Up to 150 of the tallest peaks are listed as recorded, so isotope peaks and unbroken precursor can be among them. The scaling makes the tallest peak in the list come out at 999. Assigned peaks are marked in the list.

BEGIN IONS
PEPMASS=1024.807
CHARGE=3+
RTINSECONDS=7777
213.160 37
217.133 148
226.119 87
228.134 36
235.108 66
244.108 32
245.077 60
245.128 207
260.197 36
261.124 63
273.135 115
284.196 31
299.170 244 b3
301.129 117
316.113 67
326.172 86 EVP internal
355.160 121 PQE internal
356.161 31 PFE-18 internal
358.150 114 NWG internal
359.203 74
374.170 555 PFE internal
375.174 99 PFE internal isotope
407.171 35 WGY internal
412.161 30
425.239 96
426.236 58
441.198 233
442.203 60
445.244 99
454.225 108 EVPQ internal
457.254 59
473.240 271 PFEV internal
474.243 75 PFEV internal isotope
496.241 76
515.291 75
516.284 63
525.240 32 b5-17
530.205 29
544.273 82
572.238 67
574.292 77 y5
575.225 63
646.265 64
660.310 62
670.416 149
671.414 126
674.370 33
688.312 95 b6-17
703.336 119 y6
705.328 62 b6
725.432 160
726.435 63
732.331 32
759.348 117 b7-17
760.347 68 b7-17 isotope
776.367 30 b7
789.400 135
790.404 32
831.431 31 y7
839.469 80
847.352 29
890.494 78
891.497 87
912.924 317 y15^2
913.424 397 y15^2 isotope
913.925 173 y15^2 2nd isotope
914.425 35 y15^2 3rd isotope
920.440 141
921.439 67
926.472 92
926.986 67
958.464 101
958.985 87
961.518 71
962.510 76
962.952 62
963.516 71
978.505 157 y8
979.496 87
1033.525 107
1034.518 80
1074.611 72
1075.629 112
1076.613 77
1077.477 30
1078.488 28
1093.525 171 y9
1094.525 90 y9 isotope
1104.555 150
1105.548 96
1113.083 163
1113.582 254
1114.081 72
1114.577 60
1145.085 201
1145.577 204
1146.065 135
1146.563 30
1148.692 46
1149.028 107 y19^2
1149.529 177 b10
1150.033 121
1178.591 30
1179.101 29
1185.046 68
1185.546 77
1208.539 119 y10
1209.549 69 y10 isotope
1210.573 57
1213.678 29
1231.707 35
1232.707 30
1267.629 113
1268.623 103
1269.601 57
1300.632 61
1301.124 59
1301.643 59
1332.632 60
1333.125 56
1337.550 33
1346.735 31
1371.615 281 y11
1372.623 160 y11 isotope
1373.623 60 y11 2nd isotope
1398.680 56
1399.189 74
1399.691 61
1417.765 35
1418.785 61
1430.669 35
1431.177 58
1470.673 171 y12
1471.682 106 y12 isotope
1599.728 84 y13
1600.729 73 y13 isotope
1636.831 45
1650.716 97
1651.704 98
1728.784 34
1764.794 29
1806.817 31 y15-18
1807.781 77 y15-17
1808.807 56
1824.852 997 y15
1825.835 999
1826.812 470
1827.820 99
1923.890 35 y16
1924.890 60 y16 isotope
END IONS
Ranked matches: {"ALNWGYAPFEVPQEVYDDFKENVADR": "90%"}
Theoretical neutral mass: 3071.4301 Da | Share of listed intensity explained: 40% | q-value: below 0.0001 | Observed mass: 3071.399 Da

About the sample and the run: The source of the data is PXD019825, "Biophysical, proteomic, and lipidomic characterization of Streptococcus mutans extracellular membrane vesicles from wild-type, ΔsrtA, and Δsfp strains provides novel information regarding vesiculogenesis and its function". Source organism: Streptococcus mutans serotype C. The sample: material: cytoplasmic membrane; medium: Terleckyj defined medium; genotype: srtA deletion. Enzymatic digestion was performed using trypsin. The mass spectrometer was Q Exactive HF.